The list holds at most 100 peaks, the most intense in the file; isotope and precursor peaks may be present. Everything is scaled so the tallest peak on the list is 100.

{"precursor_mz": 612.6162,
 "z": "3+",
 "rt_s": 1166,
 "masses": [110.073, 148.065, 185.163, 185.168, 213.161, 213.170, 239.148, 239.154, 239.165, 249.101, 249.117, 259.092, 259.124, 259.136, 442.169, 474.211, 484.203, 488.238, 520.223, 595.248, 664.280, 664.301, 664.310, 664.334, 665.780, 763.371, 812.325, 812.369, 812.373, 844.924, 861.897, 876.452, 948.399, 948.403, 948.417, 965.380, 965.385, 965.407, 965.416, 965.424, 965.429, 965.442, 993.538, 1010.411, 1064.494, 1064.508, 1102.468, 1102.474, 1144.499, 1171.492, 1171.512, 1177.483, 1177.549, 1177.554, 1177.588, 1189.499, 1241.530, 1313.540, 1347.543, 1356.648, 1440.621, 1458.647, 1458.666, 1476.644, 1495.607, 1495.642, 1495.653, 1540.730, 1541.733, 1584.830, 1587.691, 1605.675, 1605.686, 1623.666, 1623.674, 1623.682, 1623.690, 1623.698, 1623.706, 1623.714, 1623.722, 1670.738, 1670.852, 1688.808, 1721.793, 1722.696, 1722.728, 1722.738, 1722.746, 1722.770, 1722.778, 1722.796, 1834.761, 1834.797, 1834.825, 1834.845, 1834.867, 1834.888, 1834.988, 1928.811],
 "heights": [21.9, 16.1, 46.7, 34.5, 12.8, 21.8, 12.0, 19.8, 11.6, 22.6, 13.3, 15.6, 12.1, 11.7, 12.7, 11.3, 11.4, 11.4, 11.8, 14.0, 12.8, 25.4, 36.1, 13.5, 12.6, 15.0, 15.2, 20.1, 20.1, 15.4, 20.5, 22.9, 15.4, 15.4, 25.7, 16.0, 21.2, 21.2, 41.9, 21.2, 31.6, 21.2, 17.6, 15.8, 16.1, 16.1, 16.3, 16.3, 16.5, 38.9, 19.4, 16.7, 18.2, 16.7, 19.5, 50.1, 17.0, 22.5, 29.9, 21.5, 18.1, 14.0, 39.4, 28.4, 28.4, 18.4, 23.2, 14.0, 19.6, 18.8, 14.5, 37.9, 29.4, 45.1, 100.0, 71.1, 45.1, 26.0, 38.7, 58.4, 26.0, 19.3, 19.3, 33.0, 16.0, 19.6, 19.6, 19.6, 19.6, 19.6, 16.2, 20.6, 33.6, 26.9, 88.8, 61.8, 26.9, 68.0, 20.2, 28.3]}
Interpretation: LVQYRTDWDHSWTE
Certainty: 0.98
PTMs: none | Formula: C83H114N22O26 | Error: -0.4 ppm | Intensity explained: 18% | Cleavages seen: 7 of 13 | Protein match: Cytokine receptor common subunit gamma (IL2RG, P31785) | Protein positions: 186-199 | Taxon: Homo sapiens | Precursor neutral mass: 1834.827 Da
Fragment ions: 148.07 y1, 249.10 y2, 1495.61 y11, 1623.68 y12, 812.33 y12^2, 1722.75 y13, 861.90 y13^2, 213.16 b2, 876.45 b7, 1177.55 b9, 1587.69 b12, 1688.81 b13, 844.92 b13^2, 1605.68 y12-18, 1670.74 b13-18, 185.16 a2, 110.07 H immonium

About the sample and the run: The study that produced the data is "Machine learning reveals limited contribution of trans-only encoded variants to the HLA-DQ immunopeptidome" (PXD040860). The analysed material came from Homo sapiens. Sample details: run type: fraction series; strain: IHW09093; material: HLA-homozygous B lymphoblastoid cells; medium: RPMI with 15% fetal bovine serum and sodium pyruvate; extract: HLA-DQ-bound peptides (SPVL3 antibody affinity eluate); fraction: RP-HPLC fraction 21. Protease: none. Data were collected on TripleTOF 5600.